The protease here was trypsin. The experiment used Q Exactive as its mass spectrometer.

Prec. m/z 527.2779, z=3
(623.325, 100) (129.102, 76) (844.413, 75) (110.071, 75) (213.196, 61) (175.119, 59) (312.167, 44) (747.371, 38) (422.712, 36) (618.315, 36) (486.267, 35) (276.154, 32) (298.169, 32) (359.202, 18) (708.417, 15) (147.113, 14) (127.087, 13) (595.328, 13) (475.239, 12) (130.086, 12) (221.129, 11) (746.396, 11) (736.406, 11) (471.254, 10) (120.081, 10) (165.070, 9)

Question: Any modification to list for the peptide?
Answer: No, none to report.

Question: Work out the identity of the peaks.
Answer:
mz,ion
147.11,y1
276.15,y2
618.32,y5
747.37,y6
844.41,y7
422.71,y7++
486.27,b4
623.33,b5
312.17,b5++
736.41,b6
129.10,y1-H2O
130.09,y1-NH3
595.33,a5
708.42,a6
110.07,imm H

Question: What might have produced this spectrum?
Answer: TRVEHLPEADREK
Probability correct: 99%

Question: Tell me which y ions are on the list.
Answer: y1, y2, y5, y6 and y7.

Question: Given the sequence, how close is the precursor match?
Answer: We calculate m/z 527.2777, so the error is +0.3 ppm.

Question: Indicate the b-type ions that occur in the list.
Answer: b4, b5 and b6.

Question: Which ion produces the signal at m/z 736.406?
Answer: The peak at m/z 736.406 is assigned to b6, which represents the first 6 residues (TRVEHL), charge 1+.